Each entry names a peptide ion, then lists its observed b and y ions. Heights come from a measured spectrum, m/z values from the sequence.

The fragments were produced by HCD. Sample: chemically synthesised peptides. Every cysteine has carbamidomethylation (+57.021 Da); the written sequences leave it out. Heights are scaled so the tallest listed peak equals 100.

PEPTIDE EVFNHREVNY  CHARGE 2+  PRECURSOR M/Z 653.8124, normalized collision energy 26
182.08 <7> y1; 229.12 <31> b2; 296.12 <22> y2; 376.19 <7> b3; 392.20 <6> b6^2+; 395.19 <2> y3; 409.20 <6> y6^2+; 456.72 <13> b7^2+;
466.22 <15> y7^2+; 506.25 <31> b8^2+; 539.76 <80> y8^2+; 563.28 <100> b9^2+; 589.29 <19> y9^2+; 627.29 <9> b5; 680.34 <30> y5; 783.39 <11> b6;
817.40 <39> y6; 912.43 <9> b7; 931.44 <46> y7; 1011.50 <24> b8; 1078.51 <59> y8; 1125.54 <4> b9

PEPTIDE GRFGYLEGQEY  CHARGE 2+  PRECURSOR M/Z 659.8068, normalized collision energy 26
182.08 <39> y1; 214.13 <7> b2; 311.12 <24> y2; 347.69 <2> b6^2+; 361.20 <2> b3; 412.21 <6> b7^2+; 418.22 <5> b4; 439.18 <4> y3;
440.72 <7> b8^2+; 496.20 <6> y4; 504.75 <18> b9^2+; 569.27 <36> b10^2+; 581.28 <25> b5; 625.25 <8> y5; 694.37 <57> b6; 738.33 <6> y6;
823.41 <100> b7; 880.43 <27> b8; 1008.49 <99> b9; 1105.48 <1> y9; 1137.53 <39> b10

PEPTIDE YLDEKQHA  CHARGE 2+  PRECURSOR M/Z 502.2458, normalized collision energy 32
227.11 <36> y2; 277.15 <24> b2; 355.17 <11> y3; 364.17 <25> y6^2+; 420.71 <35> y7^2+; 457.72 <10> b7^2+; 483.27 <13> y4; 612.31 <24> y5;
727.34 <100> y6; 840.42 <32> y7

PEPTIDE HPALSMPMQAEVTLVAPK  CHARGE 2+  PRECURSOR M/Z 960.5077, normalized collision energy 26
235.12 <100> b2; 244.17 <62> y2; 315.20 <29> y3; 414.27 <12> y4; 419.24 <9> b4; 506.27 <6> b5; 597.28 <6> b11^2+; 637.31 <24> b6;
642.36 <6> y12^2+; 646.81 <6> b12^2+; 697.33 <12> b13^2+; 727.47 <6> y7; 891.98 <47> y17^2+; 993.46 <6> b9; 1064.50 <6> b10; 1193.54 <6> b11;
1283.70 <53> y12; 1393.66 <6> b13; 1414.74 <6> y13; 1501.78 <12> y14; 1506.74 <6> b14; 1605.81 <15> b15; 1614.86 <9> y15; 1676.85 <15> b16;
1685.90 <41> y16

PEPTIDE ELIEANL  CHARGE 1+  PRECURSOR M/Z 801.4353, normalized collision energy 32
243.13 <100> b2; 246.14 <14> y2; 317.18 <4> y3; 356.22 <27> b3; 446.22 <5> y4; 485.26 <14> b4; 556.30 <8> b5

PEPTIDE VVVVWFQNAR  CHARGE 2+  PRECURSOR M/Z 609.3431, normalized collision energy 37
175.12 <29> y1; 199.14 <100> b2; 246.16 <3> y2; 298.21 <34> b3; 360.20 <6> y3; 397.28 <2> b4; 411.21 <2> y6^2+; 488.26 <17> y4;
635.33 <44> y5; 821.41 <84> y6; 920.47 <52> y7; 1019.54 <42> y8; 1118.61 <3> y9

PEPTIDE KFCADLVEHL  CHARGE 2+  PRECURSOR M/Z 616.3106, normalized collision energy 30
132.10 <2> y1; 269.16 <100> y2; 276.17 <18> b2; 398.20 <31> y3; 417.71 <1> b7^2+; 436.20 <7> b3; 478.73 <2> y8^2+; 497.27 <15> y4;
507.24 <6> b4; 550.76 <56> b9^2+; 552.26 <4> y9^2+; 610.36 <15> y5; 622.27 <15> b5; 725.38 <12> y6; 735.35 <16> b6; 796.42 <21> y7;
834.42 <27> b7; 956.45 <54> y8; 963.46 <72> b8; 1100.52 <3> b9; 1103.52 <44> y9

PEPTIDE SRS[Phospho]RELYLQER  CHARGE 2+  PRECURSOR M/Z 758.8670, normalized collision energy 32
175.12 <100> y1; 244.14 <43> b2; 304.16 <10> y2; 432.22 <10> y3; 545.30 <12> y4; 553.80 <31> y8^2+; 696.28 <9> b5; 708.37 <12> y5;
821.45 <24> y6; 950.49 <41> y7; 1106.60 <16> y8; 1342.62 <11> b10

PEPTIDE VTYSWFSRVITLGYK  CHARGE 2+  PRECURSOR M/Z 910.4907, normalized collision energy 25
147.11 <47> y1; 201.12 <15> b2; 310.18 <30> y2; 367.20 <100> y3; 480.28 <33> y4; 581.33 <76> y5; 727.40 <12> b12^2+; 728.90 <17> y12^2+;
755.91 <26> b13^2+; 810.43 <34> y13^2+; 860.96 <34> y14^2+; 1036.61 <18> y9; 1126.57 <18> b9; 1183.68 <20> y10; 1239.65 <71> b10; 1340.70 <32> b11;
1369.76 <13> y11; 1453.78 <70> b12; 1456.79 <16> y12; 1510.81 <47> b13; 1673.87 <38> b14

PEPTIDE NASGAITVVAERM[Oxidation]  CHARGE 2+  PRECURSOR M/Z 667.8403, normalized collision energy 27
166.05 <3> y1; 186.09 <46> b2; 273.12 <8> b3; 322.15 <8> y2; 330.14 <8> b4; 401.18 <35> b5; 451.20 <8> y3; 514.26 <16> b6;
522.23 <30> y4; 575.30 <5> y11^2+; 610.82 <14> y12^2+; 615.31 <8> b7; 621.30 <54> y5; 714.38 <5> b8; 720.37 <30> y6; 821.42 <100> y7;
934.50 <38> y8; 1005.54 <11> y9; 1062.56 <41> y10; 1149.59 <38> y11

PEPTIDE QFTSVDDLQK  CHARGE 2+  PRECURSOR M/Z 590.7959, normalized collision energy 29
147.11 <29> y1; 275.17 <23> y2; 276.13 <25> b2; 377.18 <9> b3; 388.26 <29> y3; 402.71 <2> y7^2+; 453.23 <7> y8^2+; 503.28 <29> y4;
563.28 <1> b5; 618.31 <100> y5; 717.38 <60> y6; 793.34 <1> b7; 804.41 <82> y7; 905.46 <100> y8; 1034.48 <2> b9; 1052.53 <10> y9